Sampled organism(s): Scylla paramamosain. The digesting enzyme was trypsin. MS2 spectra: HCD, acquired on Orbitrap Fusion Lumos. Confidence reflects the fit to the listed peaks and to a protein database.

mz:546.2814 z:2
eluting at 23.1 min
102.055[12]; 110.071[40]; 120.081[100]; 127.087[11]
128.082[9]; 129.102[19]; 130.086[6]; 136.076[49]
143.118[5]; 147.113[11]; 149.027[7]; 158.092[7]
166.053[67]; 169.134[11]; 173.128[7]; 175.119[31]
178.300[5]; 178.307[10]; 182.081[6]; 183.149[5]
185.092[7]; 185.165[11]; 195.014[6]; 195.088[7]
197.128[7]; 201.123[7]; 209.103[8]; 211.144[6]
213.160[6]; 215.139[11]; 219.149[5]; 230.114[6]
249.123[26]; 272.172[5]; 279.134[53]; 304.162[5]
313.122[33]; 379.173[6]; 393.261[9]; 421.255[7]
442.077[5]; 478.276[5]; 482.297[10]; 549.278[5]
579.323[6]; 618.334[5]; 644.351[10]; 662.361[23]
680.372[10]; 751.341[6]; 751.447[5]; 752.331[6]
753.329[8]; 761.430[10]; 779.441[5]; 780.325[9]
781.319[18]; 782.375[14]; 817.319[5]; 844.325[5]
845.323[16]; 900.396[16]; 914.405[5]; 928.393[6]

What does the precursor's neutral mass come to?
1090.548 Da = 2 × (m/z − 1.00728).

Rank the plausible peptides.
{"LVAHGTTVFM(ox)": 0.99}

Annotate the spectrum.
- y1, 166.053
- y2, 313.122
- b2, 213.160
- b4, 421.255
- b5, 478.276
- b6, 579.323
- b7, 680.372
- b8, 779.441
- y1-CH4SO, 102.055
- y2-CH4SO, 249.123
- b7-H2O, 662.361
- b8-H2O, 761.430
- a2, 185.165
- a4, 393.261
- a8, 751.447
- immonium H, 110.071
- immonium F, 120.081